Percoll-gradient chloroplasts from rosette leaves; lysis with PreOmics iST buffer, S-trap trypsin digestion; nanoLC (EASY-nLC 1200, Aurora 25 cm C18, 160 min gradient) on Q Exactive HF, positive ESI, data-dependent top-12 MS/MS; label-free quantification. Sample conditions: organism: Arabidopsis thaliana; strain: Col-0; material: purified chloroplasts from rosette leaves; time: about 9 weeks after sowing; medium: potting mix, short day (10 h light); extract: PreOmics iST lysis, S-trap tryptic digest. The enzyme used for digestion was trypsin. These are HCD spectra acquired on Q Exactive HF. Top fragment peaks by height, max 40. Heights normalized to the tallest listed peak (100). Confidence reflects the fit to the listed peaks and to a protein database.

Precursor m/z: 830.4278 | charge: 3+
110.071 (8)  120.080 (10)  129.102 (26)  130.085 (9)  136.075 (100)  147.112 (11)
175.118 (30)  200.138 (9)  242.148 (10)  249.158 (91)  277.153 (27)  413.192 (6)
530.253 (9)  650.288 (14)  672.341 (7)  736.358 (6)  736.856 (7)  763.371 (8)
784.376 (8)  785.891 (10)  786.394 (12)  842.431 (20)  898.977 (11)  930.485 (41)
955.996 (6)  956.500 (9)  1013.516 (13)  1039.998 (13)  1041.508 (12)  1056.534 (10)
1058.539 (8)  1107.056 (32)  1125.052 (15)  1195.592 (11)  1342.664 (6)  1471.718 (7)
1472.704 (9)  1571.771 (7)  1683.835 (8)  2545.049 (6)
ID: YLTSNNLLVEFHQPQTEEAKK [0.99]
Modifications: none
Formula: C111H173N29O36
Theoretical neutral mass: 2488.2598 Da
Cleavages seen: 12 of 20
Precursor neutral mass: 2488.262 Da
Order not fixed by the main ion series: Y1-L2, S4-N5, P14-K20
Matched peaks:
147.112: y1
930.485: y8
1058.539: y9
1195.592: y10
1342.664: y11
1471.718: y12
736.358: y12 2+
785.891: y13 2+
842.431: y14 2+
898.977: y15 2+
955.996: y16 2+
1056.534: y18 2+
1107.056: y19 2+
277.153: b2
129.102: y1-H2O
130.085: y1-NH3
1041.508: y9-NH3
249.158: a2
200.138: int AK
413.192: int FHQ
110.071: imm H
120.080: imm F
136.075: imm Y
736.856: y12 2+ iso1
786.394: y13 2+ iso1
956.500: y16 2+ iso1